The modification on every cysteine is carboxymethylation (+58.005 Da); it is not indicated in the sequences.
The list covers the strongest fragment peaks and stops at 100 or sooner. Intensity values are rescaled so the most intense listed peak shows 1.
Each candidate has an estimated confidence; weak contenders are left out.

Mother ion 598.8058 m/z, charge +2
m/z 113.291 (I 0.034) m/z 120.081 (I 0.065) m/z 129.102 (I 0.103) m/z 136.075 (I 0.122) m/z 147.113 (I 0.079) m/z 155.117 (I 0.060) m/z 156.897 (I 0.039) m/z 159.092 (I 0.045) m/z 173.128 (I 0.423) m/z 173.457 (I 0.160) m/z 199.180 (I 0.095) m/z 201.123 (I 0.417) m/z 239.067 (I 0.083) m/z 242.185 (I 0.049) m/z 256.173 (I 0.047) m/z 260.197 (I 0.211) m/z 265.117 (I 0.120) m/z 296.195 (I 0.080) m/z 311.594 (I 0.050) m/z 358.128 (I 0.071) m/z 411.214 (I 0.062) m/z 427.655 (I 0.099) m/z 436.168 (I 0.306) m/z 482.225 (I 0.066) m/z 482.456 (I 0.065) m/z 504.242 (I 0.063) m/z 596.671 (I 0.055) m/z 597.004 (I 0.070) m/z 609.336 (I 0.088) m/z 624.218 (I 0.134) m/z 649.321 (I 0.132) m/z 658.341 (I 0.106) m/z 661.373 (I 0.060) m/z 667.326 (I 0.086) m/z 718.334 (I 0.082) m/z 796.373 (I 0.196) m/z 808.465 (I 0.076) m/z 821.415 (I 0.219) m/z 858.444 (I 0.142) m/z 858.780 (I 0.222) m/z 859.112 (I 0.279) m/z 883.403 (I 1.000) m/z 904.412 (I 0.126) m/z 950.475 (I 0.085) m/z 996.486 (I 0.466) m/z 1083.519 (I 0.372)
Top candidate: LSISET[Formyl]YDLK [0.85]
Mods: formylation on T6
Monoisotopic mass: 1195.5972 Da
Precursor error: -0.2 ppm
Intensity explained: 53%
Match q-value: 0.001
Taxon: Bos taurus
Observed mass: 1195.597 Da
Residues the ladder does not order: T6-D8
Peak annotations:
| m/z | ion |
|---|---|
| 129.102 | y1-18 |
| 136.075 | imm(Y) |
| 147.113 | y1 |
| 173.128 | a2 |
| 201.123 | b2 |
| 242.185 | y2-18 |
| 260.197 | y2 |
| 296.195 | b3-18 |
| 649.321 | y5-18 |
| 667.326 | y5 |
| 796.373 | y6 |
| 883.403 | y7 |
| 996.486 | y8 |
| 1083.519 | y9 |

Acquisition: This one is from Mus musculus. Protein cleavage by trypsin. The peptides were measured on Orbitrap Fusion.